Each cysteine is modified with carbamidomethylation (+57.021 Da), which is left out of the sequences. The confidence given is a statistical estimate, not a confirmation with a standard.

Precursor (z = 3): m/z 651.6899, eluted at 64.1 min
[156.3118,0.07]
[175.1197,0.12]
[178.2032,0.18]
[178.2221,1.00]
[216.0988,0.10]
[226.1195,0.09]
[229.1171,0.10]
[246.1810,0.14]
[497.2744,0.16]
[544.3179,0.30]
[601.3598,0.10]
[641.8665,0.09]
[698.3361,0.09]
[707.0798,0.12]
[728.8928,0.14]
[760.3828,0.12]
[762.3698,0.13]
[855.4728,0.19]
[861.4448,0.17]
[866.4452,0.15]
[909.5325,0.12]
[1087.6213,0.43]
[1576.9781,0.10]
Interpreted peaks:
* 175.1197 = y1
* 601.3598 = y5
* 1087.6213 = y8
* 544.3179 = y8++
* 728.8928 = y12++
* 855.4728 = y15++
* 497.2744 = b5
* 866.4452 = b9
* 226.1195 = b2-H2O
Best match: KDPGVPNSAPFK(gg)EALLR
ID confidence: highly likely
PTMs: a diglycine remnant of ubiquitin on K12; Monoisotopic mass: 1952.0480 Da; Share of listed intensity explained: 40%; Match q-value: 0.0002; From protein: Guanine nucleotide-binding protein-like 3 (GNL3, Q9BVP2); Precursor neutral mass: 1952.048 Da

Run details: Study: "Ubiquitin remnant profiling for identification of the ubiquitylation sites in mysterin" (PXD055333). The sample was obtained from Homo sapiens. Conditions of this sample: strain: HEK293T; material: cells; genotype: mysterin wild type overexpression; extract: K-ε-GG ubiquitin remnant peptide enrichment. Peptides were produced with trypsin as the protease. Acquisition details: instrument Orbitrap Fusion Lumos, fragmentation HCD.